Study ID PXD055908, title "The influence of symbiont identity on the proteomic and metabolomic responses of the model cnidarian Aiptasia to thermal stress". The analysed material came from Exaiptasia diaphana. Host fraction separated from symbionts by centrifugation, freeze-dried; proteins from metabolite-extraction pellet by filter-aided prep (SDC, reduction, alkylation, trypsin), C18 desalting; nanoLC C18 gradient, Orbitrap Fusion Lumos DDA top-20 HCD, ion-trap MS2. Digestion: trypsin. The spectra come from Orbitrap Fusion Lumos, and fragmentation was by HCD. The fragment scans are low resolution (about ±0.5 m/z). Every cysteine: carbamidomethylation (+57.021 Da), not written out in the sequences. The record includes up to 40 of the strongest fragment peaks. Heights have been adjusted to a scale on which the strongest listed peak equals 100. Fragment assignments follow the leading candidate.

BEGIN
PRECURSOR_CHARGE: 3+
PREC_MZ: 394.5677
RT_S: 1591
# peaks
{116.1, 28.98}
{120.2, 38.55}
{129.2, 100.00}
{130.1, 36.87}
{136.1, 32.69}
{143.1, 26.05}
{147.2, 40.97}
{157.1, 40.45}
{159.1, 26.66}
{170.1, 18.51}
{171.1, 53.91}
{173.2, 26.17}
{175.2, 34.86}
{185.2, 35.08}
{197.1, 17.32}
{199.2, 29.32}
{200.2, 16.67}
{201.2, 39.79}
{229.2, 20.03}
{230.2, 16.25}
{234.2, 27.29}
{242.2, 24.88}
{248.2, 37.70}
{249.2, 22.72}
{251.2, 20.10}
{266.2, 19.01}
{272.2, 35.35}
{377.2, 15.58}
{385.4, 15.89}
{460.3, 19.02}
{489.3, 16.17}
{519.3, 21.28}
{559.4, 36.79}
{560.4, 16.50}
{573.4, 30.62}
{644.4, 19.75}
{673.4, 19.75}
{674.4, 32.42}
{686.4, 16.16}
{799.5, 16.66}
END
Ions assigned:
y1+: 147.2
y2+: 234.2
y3++: 175.2
y5+: 573.4
y6+: 686.4
y7+: 799.5
b2+: 199.2
y1-H2O+: 129.2
a2+: 171.1
a3+: 242.2
Top hit: VVAILLHSDSK
Est. probability: 99%
Mass error: -0.3 ppm; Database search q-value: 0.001